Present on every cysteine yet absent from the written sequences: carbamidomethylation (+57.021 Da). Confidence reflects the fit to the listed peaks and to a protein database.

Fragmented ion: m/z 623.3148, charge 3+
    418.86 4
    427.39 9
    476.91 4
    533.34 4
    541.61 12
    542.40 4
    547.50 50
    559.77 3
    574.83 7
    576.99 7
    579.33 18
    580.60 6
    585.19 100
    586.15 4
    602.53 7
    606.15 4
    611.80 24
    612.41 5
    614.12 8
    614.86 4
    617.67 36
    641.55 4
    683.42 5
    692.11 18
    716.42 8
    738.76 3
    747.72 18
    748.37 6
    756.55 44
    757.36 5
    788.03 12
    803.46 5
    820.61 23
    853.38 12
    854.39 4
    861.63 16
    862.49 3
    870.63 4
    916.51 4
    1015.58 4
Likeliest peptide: DLKETSEIVHNGNHFK, firm
Mods: none
Monoisotopic mass: 1866.9224 Da
Precursor error: +0.1 ppm
Matched intensity: 72%
Cleavages seen: 12 of 15
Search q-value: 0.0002
From protein: Fatty acid-binding protein, liver (FABP1, F6UL59)
Precursor neutral mass: 1866.923 Da
Order not shown by the fragments: S6-E7, G12-H14
Identified fragments:
602.53 → y5
716.42 → y6
853.38 → y7
427.39 → y7^2
476.91 → y8^2
533.34 → y9^2
641.55 → y11^2
692.11 → y12^2
756.55 → y13^2
820.61 → y14^2
547.50 → y14^3
585.19 → y15^3
803.46 → b7
916.51 → b8
1015.58 → b9
576.99 → b10^2
788.03 → b14^2
861.63 → b15^2
617.67 → precursor-H2O^3
854.39 → y7+i

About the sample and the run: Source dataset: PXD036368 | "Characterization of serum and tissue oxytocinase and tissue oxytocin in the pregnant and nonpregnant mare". The sample originates from Equus caballus. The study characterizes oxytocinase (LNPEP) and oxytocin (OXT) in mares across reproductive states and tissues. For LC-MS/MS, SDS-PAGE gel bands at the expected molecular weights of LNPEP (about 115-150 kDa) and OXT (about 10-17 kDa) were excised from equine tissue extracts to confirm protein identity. Digestion enzyme: trypsin. The instrument in this experiment was Orbitrap Fusion. MS2 resolution: low (0.5 m/z tolerance).